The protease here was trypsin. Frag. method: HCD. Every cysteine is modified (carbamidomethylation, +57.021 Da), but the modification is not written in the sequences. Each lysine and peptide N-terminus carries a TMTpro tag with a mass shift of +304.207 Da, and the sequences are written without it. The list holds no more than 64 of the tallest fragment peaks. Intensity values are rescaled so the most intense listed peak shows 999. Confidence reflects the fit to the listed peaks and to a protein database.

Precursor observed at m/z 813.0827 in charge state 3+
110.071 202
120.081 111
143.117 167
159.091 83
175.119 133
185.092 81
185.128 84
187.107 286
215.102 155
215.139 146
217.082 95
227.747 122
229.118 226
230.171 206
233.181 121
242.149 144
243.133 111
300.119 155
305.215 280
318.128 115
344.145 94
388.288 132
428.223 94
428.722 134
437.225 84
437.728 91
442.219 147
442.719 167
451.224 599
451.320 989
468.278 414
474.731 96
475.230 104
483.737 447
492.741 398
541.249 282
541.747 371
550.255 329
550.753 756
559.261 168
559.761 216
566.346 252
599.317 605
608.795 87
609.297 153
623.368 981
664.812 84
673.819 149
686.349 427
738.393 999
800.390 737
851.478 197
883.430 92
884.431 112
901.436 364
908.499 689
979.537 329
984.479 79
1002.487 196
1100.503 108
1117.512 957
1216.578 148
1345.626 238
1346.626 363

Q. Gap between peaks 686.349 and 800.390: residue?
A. The peaks are 114.041 apart, matching asparagine (N) with residue mass 114.043.

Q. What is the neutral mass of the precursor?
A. 2436.226 Da, calculated as (m/z − 1.00728) × 3.

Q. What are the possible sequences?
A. YMSNTTDVELAGLDGDK, 99%

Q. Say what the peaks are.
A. y4 at 738.39, y1 at 451.32, y3 at 623.37, b7 at 1117.51, b4 at 800.39, y6 at 908.50, b2 at 599.32, b3 at 686.35, b1 at 468.28, b5 at 901.44, b9 13C at 1346.63, y7 at 979.54, DV-28 internal at 187.11, whole tag at 305.22, y2 at 566.35, b9 at 1345.63, VE internal at 229.12, y5 at 851.48, b6 at 1002.49, DV internal at 215.10, TTD-18 internal at 300.12, b8 at 1216.58, EL-28 internal at 215.14, LAG internal at 242.15, TTD internal at 318.13, EL internal at 243.13, TD internal at 217.08, DVE internal at 344.15, b5-18 at 883.43, LA internal at 185.13, b6-18 at 984.48